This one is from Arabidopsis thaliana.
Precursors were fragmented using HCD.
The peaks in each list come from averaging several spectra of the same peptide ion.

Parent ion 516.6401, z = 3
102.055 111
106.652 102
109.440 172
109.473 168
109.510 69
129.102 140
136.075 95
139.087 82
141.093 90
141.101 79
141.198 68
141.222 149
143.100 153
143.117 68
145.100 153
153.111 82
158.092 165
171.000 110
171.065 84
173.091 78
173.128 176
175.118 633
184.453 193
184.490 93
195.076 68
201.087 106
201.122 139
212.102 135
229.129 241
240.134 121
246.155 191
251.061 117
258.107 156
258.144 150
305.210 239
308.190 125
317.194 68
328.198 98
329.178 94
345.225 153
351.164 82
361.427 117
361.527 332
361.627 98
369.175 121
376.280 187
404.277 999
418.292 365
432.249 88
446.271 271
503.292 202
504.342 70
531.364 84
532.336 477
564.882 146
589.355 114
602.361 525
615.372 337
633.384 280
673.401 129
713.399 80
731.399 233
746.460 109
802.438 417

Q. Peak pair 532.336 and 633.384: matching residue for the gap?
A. The interval measures 101.048 and matches threonine (T), residue mass 101.048.

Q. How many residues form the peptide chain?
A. Its length is 12 residues.

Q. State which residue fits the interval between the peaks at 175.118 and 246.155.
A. A gap of 71.037 fits alanine (A), residue mass 71.037.

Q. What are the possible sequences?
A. [iTRAQ8plex]-VQTLAEGVTVAR
Match confidence: firm, 99%

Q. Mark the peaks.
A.
Imm-E	102.055
y1-NH3	158.092
int(AE-CO)	173.091
int(VT-CO)	173.128
y1	175.118
int(AE)	201.087
int(VT)	201.122
y2-NH3	229.129
int(GVT-H2O)	240.134
y2	246.155
int(AEG)	258.107
int(GVT)	258.144
cleaved tag	305.210
y3-NH3	328.198
y3	345.225
a1	376.280
b1	404.277
y4	446.271
a2	504.342
b2	532.336
y6	602.361
b3-H2O	615.372
b3	633.384
y7-H2O	713.399
y7	731.399
b4	746.460
y8	802.438

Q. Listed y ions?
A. y1, y2, y3, y4, y6, y7 and y8.

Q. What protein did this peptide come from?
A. Anthranilate phosphoribosyltransferase, chloroplastic (PAT1, Q02166), residues 407 to 418.